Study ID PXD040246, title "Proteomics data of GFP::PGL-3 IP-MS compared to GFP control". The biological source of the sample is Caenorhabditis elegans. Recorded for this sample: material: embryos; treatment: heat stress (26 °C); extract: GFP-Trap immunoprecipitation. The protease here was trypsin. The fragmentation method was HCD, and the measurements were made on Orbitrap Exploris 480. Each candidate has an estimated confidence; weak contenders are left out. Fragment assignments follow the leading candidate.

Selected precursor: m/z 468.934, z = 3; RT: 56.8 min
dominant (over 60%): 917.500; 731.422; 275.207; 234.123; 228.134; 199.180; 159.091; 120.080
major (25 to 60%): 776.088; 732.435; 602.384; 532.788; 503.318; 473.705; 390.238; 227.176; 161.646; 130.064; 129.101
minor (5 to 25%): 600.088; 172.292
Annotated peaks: 275.207: y2 +KK, 390.238: y3 +D, 503.318: y4 +L, 602.384: y5 +V, 731.422: y6 +E, 917.500: y7 +W, 532.788: y8²⁺ +F, 227.176: b2 +IL, 129.101: y1-H2O, 199.180: a2, 228.134: internal LN, 120.080: imm F, 159.091: imm W
Peptide: ILNFWEVLDKK (0.99)
Modified residues: none
Molecular formula: C68H105N15O17
Matched intensity: 73%
Source protein: RTP1_C1 domain-containing protein (ekl-6, Q22528)
Residues: 343-353
Measured neutral mass: 1403.780 Da